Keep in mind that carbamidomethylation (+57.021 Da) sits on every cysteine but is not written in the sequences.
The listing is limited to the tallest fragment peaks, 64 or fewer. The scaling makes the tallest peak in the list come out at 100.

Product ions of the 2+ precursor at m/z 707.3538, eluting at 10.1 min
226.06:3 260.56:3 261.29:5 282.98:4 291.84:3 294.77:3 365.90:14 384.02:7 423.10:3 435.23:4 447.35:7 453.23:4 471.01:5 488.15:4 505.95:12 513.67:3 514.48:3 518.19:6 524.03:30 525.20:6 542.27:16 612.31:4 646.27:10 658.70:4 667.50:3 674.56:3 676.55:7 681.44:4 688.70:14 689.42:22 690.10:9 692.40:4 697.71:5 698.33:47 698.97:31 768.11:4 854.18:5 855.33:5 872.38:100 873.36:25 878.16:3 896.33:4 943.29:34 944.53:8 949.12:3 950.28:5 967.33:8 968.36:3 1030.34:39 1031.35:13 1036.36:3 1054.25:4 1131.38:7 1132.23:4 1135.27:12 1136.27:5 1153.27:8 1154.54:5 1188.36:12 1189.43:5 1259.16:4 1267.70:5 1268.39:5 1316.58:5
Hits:
1. PGAGTSAPEQASVNK [99%]
Calculated mass: 1412.6896 Da
Precursor error: +2.5 ppm
Species: Akkermansia muciniphila
Order not fixed by the main ion series: G2-A3, P8-E9, N14-K15
Peaks accounted for: 226.06 = b3; 282.98 = b4; 365.90 = b5-H2O; 384.02 = b5; 453.23 = b6-H2O; 471.01 = b6; 518.19 = y5; 524.03 = b7-H2O; 525.20 = b7-H2O 13C; 542.27 = b7; 646.27 = y6; 658.70 = y14(2+); 698.33 = prec-H2O(2+); 768.11 = b9; 854.18 = y8-H2O; 872.38 = y8; 873.36 = y8 13C; 878.16 = b10-H2O; 896.33 = b10; 943.29 = y9; 950.28 = b11-NH3; 967.33 = b11; 968.36 = b11 13C; 1030.34 = y10; 1031.35 = y10 13C; 1036.36 = b12-H2O; 1054.25 = b12; 1131.38 = y11; 1132.23 = y11 13C; 1135.27 = b13-H2O; 1153.27 = b13; 1188.36 = y12; 1189.43 = y12 13C; 1316.58 = y14

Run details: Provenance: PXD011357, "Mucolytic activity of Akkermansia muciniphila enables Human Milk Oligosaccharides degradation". Origin (species): Akkermansia muciniphila ATCC BAA-835. The study asks whether Akkermansia muciniphila can grow on human milk and degrade human milk oligosaccharides using its mucin-degrading enzymes. Label-free proteomics compared cells grown in basal medium with purified mucin (15 h) against cells grown with 10% human milk (48 h), with 4 biological replicates each and each gel lane cut into three slices. Recorded for this sample: strain: Muc T (ATCC BAA-835); material: cells; genotype: wild type; medium: basal medium with 0.5% purified mucin; time: 15 h. Peptides were generated by digestion with trypsin. Instrument: LTQ Orbitrap; fragmentation: CID. Low-resolution MS/MS; allow 0.5 m/z on fragment masses.